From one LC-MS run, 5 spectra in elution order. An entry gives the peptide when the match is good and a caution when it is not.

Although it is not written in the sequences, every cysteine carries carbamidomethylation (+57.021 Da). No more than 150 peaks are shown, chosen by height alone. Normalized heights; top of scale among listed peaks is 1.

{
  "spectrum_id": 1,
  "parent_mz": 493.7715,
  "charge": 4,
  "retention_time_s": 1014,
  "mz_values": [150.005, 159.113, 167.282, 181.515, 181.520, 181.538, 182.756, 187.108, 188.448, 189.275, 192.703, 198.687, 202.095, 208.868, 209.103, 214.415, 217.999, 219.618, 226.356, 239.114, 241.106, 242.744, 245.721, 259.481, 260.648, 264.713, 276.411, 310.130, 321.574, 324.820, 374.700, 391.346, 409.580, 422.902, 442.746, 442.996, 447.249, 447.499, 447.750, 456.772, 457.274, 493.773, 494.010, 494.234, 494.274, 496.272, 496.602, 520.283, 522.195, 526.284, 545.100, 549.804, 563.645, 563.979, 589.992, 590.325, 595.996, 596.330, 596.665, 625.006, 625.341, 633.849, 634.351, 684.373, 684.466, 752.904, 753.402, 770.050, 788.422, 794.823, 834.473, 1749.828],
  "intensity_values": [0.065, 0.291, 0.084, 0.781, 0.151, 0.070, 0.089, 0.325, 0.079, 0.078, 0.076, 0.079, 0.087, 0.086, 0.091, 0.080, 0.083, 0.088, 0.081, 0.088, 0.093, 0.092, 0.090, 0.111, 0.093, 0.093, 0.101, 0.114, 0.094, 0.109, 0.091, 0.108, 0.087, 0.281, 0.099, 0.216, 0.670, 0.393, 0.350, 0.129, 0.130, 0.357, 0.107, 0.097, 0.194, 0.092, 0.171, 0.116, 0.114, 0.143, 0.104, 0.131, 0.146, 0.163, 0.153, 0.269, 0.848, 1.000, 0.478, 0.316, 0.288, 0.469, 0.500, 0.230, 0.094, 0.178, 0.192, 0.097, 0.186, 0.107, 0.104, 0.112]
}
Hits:
- VSPLAHTPAGEERPNKLR (prob. 95%)
Identified fragments: 456.772 (y7++) | 549.804 (y9++) | 633.849 (y11++) | 422.902 (y11+++) | 684.373 (y12++) | 752.904 (y13++) | 788.422 (y14++) | 563.645 (y15+++) | 595.996 (y16+++) | 447.249 (y16++++) | 625.006 (y17+++) | 187.108 (b2) | 159.113 (a2) | 493.773 (prec++++) | 447.499 (y16++++ isotope) | 447.750 (y16++++ 2nd isotope) | 457.274 (y7++ isotope) | 563.979 (y15+++ isotope) | 596.330 (y16+++ isotope) | 596.665 (y16+++ 2nd isotope) | 625.341 (y17+++ isotope) | 634.351 (y11++ isotope) | 753.402 (y13++ isotope)

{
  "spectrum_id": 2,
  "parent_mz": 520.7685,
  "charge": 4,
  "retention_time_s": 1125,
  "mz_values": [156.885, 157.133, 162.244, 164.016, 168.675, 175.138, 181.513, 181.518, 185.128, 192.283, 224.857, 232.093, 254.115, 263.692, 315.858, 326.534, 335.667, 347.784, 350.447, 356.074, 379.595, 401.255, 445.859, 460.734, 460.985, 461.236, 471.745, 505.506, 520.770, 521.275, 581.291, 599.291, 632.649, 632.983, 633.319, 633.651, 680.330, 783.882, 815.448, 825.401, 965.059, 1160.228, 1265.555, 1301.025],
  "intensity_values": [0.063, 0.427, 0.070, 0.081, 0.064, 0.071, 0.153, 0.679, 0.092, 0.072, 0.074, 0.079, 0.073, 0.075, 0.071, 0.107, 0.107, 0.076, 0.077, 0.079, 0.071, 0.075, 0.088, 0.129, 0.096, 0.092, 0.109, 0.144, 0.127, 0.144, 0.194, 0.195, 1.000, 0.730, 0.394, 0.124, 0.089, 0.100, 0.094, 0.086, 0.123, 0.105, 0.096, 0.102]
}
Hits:
- AIGPSSRPSSGAAASIAHAESR (prob. 60%)
- another sequence or form (prob. 40%)
Identified fragments: 599.291 (y5) | 335.667 (y6++) | 581.291 (y18+++) | 632.649 (y20+++) | 185.128 (b2) | 157.133 (a2) | 520.770 (prec++++) | 232.093 (SSG internal) | 632.983 (y20+++ isotope) | 633.319 (y20+++ 2nd isotope) | 633.651 (y20+++ 3rd isotope)

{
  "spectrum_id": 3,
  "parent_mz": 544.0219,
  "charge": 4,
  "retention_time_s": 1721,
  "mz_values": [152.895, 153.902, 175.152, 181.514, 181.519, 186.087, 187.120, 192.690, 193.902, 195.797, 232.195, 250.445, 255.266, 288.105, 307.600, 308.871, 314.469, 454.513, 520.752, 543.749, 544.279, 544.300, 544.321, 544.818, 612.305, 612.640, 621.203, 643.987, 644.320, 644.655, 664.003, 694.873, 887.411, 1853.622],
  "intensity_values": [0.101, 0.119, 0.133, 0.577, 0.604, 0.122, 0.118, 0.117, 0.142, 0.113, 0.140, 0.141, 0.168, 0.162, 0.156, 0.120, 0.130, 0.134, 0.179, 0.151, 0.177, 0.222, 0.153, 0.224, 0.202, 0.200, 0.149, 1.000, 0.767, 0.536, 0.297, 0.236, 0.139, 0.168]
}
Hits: no reliable match

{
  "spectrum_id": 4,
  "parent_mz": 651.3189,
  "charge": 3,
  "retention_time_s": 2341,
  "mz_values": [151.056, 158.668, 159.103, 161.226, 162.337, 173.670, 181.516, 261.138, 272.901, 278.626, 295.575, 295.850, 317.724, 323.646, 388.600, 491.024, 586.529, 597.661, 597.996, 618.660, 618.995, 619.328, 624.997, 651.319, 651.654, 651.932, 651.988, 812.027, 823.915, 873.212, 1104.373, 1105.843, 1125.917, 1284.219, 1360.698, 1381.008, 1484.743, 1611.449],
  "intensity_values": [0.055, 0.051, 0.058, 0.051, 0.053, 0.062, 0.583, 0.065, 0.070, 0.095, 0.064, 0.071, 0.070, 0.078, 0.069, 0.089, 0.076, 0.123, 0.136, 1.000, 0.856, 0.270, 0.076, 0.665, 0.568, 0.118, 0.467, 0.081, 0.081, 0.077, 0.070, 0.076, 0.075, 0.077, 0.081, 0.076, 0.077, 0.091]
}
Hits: no peptide assigned

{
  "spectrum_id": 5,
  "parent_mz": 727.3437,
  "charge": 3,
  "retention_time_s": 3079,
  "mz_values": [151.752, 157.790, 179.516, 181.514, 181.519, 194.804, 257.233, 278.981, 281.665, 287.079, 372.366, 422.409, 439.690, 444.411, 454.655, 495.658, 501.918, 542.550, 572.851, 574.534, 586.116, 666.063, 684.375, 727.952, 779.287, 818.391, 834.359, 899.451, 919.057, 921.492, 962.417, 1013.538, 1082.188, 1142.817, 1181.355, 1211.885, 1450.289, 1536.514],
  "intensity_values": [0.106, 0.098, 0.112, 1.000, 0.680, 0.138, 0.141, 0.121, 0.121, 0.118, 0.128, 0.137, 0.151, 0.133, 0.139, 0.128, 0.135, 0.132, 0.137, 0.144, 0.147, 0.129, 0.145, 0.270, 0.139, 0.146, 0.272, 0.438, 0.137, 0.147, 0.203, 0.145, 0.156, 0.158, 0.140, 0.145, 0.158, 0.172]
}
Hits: not identified

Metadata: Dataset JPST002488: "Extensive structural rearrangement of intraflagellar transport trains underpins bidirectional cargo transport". organism=Chlamydomonas reinhardtii. The sample: strain: CC-4422 (dhc1b-3, mt+); genotype: dhc1b-3 temperature-sensitive dynein-2 heavy chain mutant; material: cilia; treatment: 34 °C for 10 hours, in situ DSSO cross-linking; medium: Tris-acetate-phosphate (TAP); extract: DSSO cross-linked peptides, size exclusion chromatography fraction; fraction: SEC C4. Enzyme: trypsin. The peptides were measured on Orbitrap Eclipse.